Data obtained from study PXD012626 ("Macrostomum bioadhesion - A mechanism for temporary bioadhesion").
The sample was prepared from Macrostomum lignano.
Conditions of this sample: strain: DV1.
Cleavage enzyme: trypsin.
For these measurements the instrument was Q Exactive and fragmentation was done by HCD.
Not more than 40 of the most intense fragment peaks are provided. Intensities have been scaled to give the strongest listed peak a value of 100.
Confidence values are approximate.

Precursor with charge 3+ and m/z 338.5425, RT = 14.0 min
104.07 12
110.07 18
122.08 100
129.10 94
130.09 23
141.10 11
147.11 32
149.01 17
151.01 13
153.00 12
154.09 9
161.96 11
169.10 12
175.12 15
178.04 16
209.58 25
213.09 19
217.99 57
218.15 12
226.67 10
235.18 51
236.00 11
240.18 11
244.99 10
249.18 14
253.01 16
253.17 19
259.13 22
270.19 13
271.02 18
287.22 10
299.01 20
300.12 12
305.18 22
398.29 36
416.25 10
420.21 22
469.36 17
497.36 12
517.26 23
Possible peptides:
1) LRKVPDSAK, probability 99%
Modifications: none
Molecular formula: C44H80N14O13
Matched intensity: 43%
Neutral mass: 1012.606 Da
Stretches of unproven order: L1-R2
Annotation: 129.10 (y1-H2O), 130.09 (y1-NH3), 147.11 (y1), 218.15 (y2), 240.18 (b4-H2O^2), 249.18 (b4^2), 253.17 (b2-NH3), 259.13 (y5^2), 270.19 (b2), 300.12 (internal-PDS), 305.18 (y3), 398.29 (b3), 420.21 (y4), 469.36 (a4), 497.36 (b4), 517.26 (y5)